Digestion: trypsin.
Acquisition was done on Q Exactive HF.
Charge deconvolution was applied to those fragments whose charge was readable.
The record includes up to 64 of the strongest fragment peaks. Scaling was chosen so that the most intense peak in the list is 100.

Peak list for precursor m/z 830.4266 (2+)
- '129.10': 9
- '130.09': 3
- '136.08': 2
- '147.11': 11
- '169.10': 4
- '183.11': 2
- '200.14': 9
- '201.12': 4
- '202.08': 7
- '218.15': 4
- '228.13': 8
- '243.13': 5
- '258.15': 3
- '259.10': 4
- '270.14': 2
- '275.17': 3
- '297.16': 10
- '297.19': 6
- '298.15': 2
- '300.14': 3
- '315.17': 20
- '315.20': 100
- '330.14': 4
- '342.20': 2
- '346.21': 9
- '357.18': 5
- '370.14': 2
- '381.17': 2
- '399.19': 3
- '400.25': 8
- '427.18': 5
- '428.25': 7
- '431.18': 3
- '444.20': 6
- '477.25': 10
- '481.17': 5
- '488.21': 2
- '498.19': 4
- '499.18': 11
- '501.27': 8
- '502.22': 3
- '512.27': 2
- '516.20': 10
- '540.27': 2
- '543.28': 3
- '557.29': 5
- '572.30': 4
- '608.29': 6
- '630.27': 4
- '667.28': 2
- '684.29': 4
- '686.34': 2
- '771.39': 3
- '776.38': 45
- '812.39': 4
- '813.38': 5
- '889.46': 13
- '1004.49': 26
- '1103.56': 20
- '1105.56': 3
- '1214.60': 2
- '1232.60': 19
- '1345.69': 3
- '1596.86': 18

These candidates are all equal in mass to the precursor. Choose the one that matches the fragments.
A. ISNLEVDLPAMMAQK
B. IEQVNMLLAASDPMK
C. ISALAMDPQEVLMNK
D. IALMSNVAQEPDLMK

Option A. How many b and y ions match? 16 for A, 2 for B, 2 for C and 1 for D.

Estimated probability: 99%
Peak assignments: y(1)-H2O at 129.10, y(1)-NH3 at 130.09, y(1) at 147.11, internal PA at 169.10, b(2)-H2O at 183.11, internal NL-CO at 200.14, b(2) at 201.12, internal SN at 202.08, internal NL at 228.13, internal LE at 243.13, y(2)-NH3 at 258.15, y(2) at 275.17, b(3)-H2O at 297.16, internal PAM at 300.14, b(3) at 315.17, internal LEV at 342.20, y(3) at 346.21, internal NLE at 357.18, a(4) at 400.25, b(4) at 428.25, internal PAMM at 431.18, y(4) at 477.25, internal PAMMA at 502.22, b(5)-NH3 at 540.27, y(10)-H2O++ at 543.28, b(5) at 557.29, y(5) at 608.29, internal PAMMAQ at 630.27, b(7) at 771.39, y(7) at 776.38, y(8) at 889.46, y(9) at 1004.49, y(10) at 1103.56, y(11)-H2O at 1214.60, y(11) at 1232.60, y(12) at 1345.69